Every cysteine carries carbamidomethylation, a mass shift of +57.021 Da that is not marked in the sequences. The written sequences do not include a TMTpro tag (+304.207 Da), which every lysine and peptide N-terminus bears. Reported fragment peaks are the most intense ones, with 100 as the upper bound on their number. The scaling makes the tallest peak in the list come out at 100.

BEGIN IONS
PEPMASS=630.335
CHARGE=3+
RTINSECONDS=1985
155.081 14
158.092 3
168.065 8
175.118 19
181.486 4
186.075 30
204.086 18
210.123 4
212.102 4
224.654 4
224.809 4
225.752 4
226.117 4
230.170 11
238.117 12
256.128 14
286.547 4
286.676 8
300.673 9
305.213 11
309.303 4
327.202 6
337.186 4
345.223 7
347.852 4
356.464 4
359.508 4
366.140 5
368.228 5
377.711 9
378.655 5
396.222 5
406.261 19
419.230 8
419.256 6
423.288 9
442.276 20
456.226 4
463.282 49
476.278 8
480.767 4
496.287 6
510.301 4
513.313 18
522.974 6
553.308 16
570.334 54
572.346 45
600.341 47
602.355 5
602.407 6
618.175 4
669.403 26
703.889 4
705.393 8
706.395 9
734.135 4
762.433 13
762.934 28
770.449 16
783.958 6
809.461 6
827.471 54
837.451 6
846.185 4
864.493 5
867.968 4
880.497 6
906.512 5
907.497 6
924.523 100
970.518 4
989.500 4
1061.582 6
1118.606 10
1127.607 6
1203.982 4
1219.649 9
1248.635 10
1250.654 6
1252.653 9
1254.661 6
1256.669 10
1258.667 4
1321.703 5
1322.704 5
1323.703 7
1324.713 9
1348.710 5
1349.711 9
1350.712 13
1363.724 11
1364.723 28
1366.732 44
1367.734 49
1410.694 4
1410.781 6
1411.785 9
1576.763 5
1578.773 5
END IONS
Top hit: TGHPGTVGPAGIR + O-linked sugar of composition HexNAc1Hex1 (+365.132 Da) (site open)
Assignment confidence: fairly high
Observed mass: 1887.983 Da
Peak assignments: 155.081: internal PG, 158.092: y1-NH3, 168.065: ox HexNAc-2H2O, 175.118: y1, 186.075: ox HexNAc-H2O, 204.086: ox HexNAc, 226.117: internal GPA, 238.117: internal PGT-H2O, 256.128: internal PGT, 300.673: b3++, 305.213: cleaved tag, 345.223: y3, 366.140: ox HexHexNAc, 377.711: b5++, 406.261: b1, 419.230: b6-H2O++, 463.282: b2, 496.287: y5-NH3, 513.313: y5, 553.308: y6-NH3, 570.334: y6, 572.346: a3, 600.341: b3, 669.403: y7, 762.433: Y0++, 770.449: y8, 809.461: y9-H2O, 827.471: y9, 837.451: b6-H2O, 906.512: y10-H2O, 907.497: y10-NH3, 924.523: y10, 1061.582: y11, 1118.606: y12

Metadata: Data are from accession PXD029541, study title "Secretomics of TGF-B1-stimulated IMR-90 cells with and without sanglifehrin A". Organism of origin: Homo sapiens. Protease used: trypsin.